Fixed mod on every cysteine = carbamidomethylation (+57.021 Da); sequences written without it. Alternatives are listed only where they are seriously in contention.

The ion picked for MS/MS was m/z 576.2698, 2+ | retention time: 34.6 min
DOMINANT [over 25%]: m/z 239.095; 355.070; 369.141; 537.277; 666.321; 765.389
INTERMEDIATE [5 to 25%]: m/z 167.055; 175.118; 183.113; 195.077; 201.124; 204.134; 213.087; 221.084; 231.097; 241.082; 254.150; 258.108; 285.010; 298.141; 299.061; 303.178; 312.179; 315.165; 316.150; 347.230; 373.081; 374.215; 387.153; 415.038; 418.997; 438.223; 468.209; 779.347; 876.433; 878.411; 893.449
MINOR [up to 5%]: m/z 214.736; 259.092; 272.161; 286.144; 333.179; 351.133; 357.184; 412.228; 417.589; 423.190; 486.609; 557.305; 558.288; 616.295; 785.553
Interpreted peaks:
y1: 175.12
y2: 303.18
y3: 374.22
y4: 537.28
y5: 666.32
y6: 765.39
y7: 893.45
b2: 259.09
b3: 387.15
y3-NH3: 357.18
y7-H2O++: 438.22
b2-H2O: 241.08
b3-H2O: 369.14
b4-H2O: 468.21
a2: 231.10
internal EQ: 258.11
Likeliest peptide: EEQVEYAQR
Confidence in the match: 0.99
Modified residues: none
Backbone bonds with an ion: 7 of 8
Protein: Argininosuccinate synthase (argG, O67213)
Order not shown by the fragments: none

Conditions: The specimen is from Aquifex aeolicus. Sample conditions: strain: VF5; material: cells; medium: SME mineral medium with thiosulfate under H2/CO2; time: late exponential phase; extract: total protein extract (5% SDS), S-Trap digestion. The protease used was trypsin. Spectra were acquired by HCD fragmentation; the instrument was Q Exactive.